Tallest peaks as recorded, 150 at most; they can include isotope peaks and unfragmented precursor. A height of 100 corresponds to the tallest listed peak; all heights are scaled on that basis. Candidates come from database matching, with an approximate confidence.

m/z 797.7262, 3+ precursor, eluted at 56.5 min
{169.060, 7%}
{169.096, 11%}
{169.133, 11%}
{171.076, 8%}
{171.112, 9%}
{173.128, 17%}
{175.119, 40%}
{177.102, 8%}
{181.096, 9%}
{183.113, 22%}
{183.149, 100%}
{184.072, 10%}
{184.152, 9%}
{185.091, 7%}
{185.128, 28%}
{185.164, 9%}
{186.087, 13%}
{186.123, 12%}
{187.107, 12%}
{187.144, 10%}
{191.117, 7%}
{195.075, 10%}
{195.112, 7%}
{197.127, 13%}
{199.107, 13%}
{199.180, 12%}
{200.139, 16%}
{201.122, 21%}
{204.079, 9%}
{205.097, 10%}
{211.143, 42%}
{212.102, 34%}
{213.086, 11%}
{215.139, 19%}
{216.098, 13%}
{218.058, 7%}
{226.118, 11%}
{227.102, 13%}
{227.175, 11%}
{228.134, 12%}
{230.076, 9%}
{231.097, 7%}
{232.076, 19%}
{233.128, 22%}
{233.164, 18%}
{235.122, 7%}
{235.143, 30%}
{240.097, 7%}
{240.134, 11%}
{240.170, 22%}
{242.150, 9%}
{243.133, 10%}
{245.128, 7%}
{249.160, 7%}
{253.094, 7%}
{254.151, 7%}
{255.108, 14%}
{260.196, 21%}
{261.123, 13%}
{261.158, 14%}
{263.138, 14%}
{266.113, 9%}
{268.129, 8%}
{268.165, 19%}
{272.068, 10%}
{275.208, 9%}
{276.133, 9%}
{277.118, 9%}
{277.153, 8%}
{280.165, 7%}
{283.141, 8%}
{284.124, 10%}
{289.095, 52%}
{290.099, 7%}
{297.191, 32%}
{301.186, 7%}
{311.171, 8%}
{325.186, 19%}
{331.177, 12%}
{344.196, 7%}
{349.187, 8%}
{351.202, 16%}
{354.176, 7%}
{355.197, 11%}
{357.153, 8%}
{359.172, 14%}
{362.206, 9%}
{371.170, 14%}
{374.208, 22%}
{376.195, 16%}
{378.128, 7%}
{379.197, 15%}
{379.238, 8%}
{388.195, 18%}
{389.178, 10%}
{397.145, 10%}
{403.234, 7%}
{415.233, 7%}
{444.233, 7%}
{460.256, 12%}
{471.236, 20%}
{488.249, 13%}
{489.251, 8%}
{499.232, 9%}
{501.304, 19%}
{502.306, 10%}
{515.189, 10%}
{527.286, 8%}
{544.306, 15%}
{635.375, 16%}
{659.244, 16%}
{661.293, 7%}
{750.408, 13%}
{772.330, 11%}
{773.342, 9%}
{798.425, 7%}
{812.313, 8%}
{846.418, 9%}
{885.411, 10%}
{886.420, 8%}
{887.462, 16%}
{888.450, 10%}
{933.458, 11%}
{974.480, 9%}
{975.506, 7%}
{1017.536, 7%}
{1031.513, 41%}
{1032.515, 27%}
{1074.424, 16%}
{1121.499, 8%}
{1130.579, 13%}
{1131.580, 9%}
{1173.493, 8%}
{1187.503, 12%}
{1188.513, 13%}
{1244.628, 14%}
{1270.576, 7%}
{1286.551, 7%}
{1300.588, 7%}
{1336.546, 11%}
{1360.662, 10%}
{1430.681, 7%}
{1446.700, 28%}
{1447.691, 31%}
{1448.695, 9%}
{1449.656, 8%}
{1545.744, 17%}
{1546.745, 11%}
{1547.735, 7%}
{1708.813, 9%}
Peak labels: b2 = 185.128, y3²⁺ = 187.144, y2 = 260.196, a3 = 331.177, b3 = 359.172, y7²⁺ = 444.233, y5 = 635.375, y6 = 750.408, b8 = 846.418, y7 = 887.462, y8 = 974.480, y9 = 1031.513, y9 M+1 = 1032.515, y10 = 1130.579, y10 M+1 = 1131.580, y11 = 1244.628, b13 = 1360.662, y13 = 1446.700, y14 = 1545.744, y14 M+1 = 1546.745, y14 M+2 = 1547.735, y15 = 1708.813
Likeliest peptide: AIC[Propionamide]GGPIYVSDNVGSHDFDLIK (70%)
Measured neutral mass: 2390.157 Da

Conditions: The digest was prepared with trypsin. Which fragmentation method? HCD.